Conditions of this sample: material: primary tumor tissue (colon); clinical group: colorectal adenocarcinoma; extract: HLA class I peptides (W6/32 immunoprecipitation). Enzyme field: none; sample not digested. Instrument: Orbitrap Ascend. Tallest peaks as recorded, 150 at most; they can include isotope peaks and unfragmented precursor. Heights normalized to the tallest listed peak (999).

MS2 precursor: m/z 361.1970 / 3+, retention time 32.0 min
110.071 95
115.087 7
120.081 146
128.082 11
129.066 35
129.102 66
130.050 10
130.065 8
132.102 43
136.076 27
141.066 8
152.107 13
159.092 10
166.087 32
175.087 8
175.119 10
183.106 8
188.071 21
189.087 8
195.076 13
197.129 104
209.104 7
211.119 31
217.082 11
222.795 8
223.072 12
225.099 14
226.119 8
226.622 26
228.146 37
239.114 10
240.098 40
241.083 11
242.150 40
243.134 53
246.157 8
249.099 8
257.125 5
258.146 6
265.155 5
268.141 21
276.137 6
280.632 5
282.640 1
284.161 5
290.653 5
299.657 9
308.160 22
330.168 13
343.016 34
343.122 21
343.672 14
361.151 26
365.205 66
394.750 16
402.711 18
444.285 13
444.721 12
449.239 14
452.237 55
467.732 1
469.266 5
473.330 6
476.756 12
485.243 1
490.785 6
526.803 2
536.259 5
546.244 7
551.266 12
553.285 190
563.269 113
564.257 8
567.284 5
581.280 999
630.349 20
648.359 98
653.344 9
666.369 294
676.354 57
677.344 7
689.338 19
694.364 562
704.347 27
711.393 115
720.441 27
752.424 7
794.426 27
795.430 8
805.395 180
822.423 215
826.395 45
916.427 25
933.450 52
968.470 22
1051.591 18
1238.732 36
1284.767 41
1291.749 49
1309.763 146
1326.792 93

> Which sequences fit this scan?
1. ARHSEIQQL, probability 0.99

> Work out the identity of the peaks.
110.071 H immonium
132.102 y1
183.106 b3++
189.087 internal-SE-CO
211.119 b2-NH3
217.082 internal-SE
225.099 internal-HS
226.622 b4++
228.146 b2
242.150 y2-H2O
243.134 y2-NH3
257.125 internal-QQ
330.168 internal-SEI
365.205 b3
402.711 b7-H2O++
452.237 b4
553.285 a5
563.269 b5-H2O
564.257 b5-NH3
581.280 b5
630.349 y5
666.369 a6
676.354 b6-H2O
677.344 b6-NH3
694.364 b6
794.426 a7
795.430 a7 isotope
805.395 b7-NH3
822.423 b7
933.450 b8-NH3

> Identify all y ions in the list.
y1 and y5.